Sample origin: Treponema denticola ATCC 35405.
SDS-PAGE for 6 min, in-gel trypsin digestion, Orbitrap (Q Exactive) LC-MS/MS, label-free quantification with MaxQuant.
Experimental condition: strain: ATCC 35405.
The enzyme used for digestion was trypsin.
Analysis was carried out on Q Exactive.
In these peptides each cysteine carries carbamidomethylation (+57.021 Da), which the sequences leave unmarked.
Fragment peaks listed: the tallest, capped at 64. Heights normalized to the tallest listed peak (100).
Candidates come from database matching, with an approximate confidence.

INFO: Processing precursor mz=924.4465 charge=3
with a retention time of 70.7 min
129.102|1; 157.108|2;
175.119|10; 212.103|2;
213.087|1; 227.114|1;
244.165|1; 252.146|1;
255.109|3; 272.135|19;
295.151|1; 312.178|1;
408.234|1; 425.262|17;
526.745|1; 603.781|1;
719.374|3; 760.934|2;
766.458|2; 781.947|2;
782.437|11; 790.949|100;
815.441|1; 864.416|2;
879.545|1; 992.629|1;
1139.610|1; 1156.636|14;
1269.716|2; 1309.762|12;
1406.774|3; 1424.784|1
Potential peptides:
1. [+42.0106]-ENLHTINMGATAIGTGINSDPNYTPK (30%)
Assigned peaks: y_1-H2O 129.102 | y_2 244.165 | b_9^2 526.745 | b_11-H2O^2 603.781 | y_6 719.374 | b_7 864.416